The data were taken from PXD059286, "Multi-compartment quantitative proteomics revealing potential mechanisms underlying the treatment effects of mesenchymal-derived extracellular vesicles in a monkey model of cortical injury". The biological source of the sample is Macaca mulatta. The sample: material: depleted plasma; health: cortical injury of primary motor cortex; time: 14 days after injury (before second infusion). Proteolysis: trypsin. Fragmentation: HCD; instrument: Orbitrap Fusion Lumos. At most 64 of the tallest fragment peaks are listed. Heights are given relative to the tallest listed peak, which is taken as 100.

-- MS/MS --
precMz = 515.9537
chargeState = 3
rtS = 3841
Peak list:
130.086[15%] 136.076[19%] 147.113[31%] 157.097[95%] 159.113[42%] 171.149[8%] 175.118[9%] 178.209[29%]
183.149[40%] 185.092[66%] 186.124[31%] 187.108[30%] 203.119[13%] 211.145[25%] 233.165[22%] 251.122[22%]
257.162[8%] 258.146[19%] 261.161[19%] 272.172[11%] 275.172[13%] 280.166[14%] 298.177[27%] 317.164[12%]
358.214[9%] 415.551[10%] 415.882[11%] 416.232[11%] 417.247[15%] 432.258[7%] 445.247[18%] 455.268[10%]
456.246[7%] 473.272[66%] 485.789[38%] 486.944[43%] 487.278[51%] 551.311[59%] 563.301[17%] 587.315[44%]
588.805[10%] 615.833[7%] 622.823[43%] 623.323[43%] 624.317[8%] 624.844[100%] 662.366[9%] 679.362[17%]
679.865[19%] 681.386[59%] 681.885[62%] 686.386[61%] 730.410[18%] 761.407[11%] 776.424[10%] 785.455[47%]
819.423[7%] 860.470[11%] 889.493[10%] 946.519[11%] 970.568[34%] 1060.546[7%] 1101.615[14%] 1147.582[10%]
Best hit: SPLFMGKVVNPTQK (99%)
Mods: none | Precursor error: +0.5 ppm | Explained intensity: 72% | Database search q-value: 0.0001
Identified fragments:
- y1+, 147.113
- y2+, 275.172
- y4+, 473.272
- y5+, 587.315
- y6+, 686.386
- y7+, 785.455
- y9+, 970.568
- y9++, 485.789
- y10+, 1101.615
- y10++, 551.311
- y11++, 624.844
- y12++, 681.386
- y13+++, 486.944
- b2+, 185.092
- b3+, 298.177
- b4+, 445.247
- b7+, 761.407
- b8+, 860.470
- y1-NH3+, 130.086
- y2-H2O+, 257.162
- y2-NH3+, 258.146
- y3-H2O+, 358.214
- y4-H2O+, 455.268
- y4-NH3+, 456.246
- y11-H2O++, 615.833
- b3-H2O+, 280.166
- a2+, 157.097
- int(PL-CO), 183.149
- int(GK), 186.124
- int(PL), 211.145
- int(LF-CO), 233.165
- int(LF), 261.161
- int(MGK), 317.164
- int(MGKV), 416.232
- y13+++ isotope, 487.278
- y12++ isotope, 681.885